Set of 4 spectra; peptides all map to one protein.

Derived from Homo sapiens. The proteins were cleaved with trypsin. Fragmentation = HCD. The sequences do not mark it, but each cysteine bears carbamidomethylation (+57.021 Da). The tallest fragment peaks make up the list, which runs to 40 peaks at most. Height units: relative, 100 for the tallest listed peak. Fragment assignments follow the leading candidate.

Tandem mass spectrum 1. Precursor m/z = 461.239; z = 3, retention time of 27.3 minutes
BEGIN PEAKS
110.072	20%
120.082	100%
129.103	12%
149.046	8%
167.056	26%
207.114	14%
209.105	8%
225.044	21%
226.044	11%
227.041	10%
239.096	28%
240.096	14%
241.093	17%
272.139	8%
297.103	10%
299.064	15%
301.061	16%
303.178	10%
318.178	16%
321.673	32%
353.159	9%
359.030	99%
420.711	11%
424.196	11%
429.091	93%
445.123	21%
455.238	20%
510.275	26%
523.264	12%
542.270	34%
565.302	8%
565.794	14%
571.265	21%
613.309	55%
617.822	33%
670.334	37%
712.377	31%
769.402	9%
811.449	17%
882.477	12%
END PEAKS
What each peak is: y3 +NGK (318.178) | y4 +H (455.238) | y5 +S (542.270) | y6 +A (613.309) | y7 +V (712.377) | y8 +V (811.449) | y9 +A (882.477) | y10 2+ +H (510.275) | y12 2+ +SQ (617.822) | b5 (571.265) | b6 +V (670.334) | b7 +V (769.402) | y1-H2O (129.103) | y11-H2O 2+ (565.302) | y11-NH3 2+ (565.794) | a2 (207.114) | int. HA (209.105) | int. SQH (353.159) | int. SQHA (424.196) | Imm-H (110.072) | Imm-F (120.082)
Call: FSQHAVVASHNGK, 0.99

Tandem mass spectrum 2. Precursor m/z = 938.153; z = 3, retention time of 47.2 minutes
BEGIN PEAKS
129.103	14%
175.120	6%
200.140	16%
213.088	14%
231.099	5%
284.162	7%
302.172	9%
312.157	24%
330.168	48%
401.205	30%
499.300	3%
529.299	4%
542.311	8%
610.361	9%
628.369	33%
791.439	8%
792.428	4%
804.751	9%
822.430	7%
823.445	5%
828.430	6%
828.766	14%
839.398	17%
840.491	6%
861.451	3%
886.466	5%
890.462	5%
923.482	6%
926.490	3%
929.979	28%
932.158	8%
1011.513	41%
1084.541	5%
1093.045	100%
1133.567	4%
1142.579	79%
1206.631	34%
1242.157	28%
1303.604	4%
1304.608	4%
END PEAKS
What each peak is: y1 +R (175.120) | y5 (499.300) | y10 2+ (542.311) | y15 2+ (822.430) | y16 2+ +Q (886.466) | y17 2+ +S (929.979) | y18 2+ +Y (1011.513) | y19 2+ +Y (1093.045) | y20 2+ +V (1142.579) | y21 2+ +K (1206.631) | y22 2+ +A (1242.157) | y22 3+ (828.430) | y23 3+ +V (861.451) | y24 3+ +S (890.462) | b2 +[+42.0106]-TS (231.099) | b3 +V (330.168) | b4 +A (401.205) | b5 +K (529.299) | b6 +V (628.369) | b7 +Y (791.439) | y8-NH3 (823.445) | y19-NH3 2+ (1084.541) | y20-H2O 2+ (1133.567) | b2-H2O (213.088) | b3-H2O (312.157) | b6-H2O (610.361) | a3 (302.172) | precursor-H2O 3+ (932.158) | int. AK (200.140) | y22 3+ iso1 (828.766)
Call: [+42.0106]-TSVAKVYYSQTTQTESRPLMGPGIR, 0.99

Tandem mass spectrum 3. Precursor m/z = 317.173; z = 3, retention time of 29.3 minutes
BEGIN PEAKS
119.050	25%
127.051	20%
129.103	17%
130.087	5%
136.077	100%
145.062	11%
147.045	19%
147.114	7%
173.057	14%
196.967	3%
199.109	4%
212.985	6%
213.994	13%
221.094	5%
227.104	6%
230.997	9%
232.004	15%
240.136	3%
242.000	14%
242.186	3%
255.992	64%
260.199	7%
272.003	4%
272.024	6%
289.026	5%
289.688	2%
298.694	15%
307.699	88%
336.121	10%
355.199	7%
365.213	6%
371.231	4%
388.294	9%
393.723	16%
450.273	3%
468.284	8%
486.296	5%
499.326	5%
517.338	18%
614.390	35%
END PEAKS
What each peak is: y1 +K (147.114) | y2 +L (260.199) | y3 +K (388.294) | y4 +E (517.338) | y5 +P (614.390) | y5 2+ (307.699) | y6 2+ +D (365.213) | y7 2+ +G (393.723) | b2 +YG (221.094) | b3 +D (336.121) | y1-H2O (129.103) | y1-NH3 (130.087) | y2-H2O (242.186) | y4-H2O (499.326) | y5-H2O 2+ (298.694) | int. GD-CO (145.062) | int. GD (173.057) | int. PE-CO (199.109) | int. PE (227.104) | int. PEK (355.199) | int. EKL (371.231) | int. PEKL (468.284) | Imm-Y (136.077)
Call: YGDPEKLK, 0.99

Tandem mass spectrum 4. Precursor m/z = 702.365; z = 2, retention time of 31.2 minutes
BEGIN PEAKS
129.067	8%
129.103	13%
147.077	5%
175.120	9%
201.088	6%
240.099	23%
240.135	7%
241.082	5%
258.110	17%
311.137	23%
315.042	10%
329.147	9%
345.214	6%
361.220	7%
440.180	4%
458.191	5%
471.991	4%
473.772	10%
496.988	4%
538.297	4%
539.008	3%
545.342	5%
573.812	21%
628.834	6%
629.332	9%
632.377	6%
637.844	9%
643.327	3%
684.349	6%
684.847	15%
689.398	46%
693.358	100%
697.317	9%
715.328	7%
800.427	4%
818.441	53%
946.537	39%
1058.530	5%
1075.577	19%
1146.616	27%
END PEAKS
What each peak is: y1 +R (175.120) | y3 +SV (361.220) | y5 +AL (545.342) | y6 +S (632.377) | y7 +G (689.398) | y8 +E (818.441) | y9 +K (946.537) | y9 2+ (473.772) | y10 +E (1075.577) | y10 2+ (538.297) | y11 +A (1146.616) | y11 2+ (573.812) | y12 2+ +Q (637.844) | b2 +EQ (258.110) | b3 +A (329.147) | b4 +E (458.191) | b6 +KE (715.328) | y8-H2O (800.427) | y12-H2O 2+ (628.834) | y12-NH3 2+ (629.332) | b2-H2O (240.099) | b2-NH3 (241.082) | b3-H2O (311.137) | b4-H2O (440.180) | b6-H2O (697.317) | precursor-H2O 2+ (693.358) | int. AE (201.088)
Call: EQAEKEGSALSVR, 0.99

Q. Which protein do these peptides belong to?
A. ATP-sensitive inward rectifier potassium channel 10 (KCNJ10, P78508).

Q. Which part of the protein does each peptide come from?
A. TSVAKVYYSQTTQTESRPLMGPGIR (2-26), FSQHAVVASHNGK (181-193), YGDPEKLK (349-356), EQAEKEGSALSVR (363-375).

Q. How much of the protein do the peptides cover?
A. Coverage = 59/379 residues = 16%.